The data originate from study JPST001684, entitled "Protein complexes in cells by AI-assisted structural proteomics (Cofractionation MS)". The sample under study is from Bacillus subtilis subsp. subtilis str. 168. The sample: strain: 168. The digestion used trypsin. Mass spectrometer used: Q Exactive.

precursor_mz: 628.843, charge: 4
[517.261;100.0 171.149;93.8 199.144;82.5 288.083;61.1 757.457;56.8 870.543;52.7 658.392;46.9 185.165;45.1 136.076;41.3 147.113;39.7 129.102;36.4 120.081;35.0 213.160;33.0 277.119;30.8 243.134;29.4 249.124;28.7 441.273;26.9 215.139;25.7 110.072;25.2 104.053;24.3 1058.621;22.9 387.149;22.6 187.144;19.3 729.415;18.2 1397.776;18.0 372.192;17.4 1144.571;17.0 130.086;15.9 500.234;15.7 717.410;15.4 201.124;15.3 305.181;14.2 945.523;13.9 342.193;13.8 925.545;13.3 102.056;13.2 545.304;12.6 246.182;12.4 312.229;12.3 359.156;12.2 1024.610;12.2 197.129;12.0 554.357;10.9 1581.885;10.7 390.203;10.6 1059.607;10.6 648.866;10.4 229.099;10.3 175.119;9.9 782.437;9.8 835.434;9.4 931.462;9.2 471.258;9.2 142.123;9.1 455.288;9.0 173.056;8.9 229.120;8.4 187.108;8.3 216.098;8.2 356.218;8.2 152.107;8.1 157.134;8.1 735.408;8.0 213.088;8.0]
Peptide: EFIVVDPMLATGGSAVEAIHSLKK
Assignment confidence: 90%
Modifications: none
Formula: C113H186N28O34S
Bonds covered: 8 of 23
Source protein: Uracil phosphoribosyltransferase (upp, P39149)
Position in protein: 126-149
Organism: Bacillus subtilis
Observed mass: 2511.343 Da
Marked peaks:
102.056 → a1
104.053 → immonium M
110.072 → immonium H
120.081 → immonium F
129.102 → y1-H2O
130.086 → y1-NH3
147.113 → y1
216.098 → int(TGG)
249.124 → a2
277.119 → b2
312.229 → int(IVV)
372.192 → b3-H2O
390.203 → b3
471.258 → b4-H2O
648.866 → y13 2+
782.437 → y16-H2O 2+
925.545 → y8
931.462 → b8
1024.610 → y9
1397.776 → y14
1581.885 → y16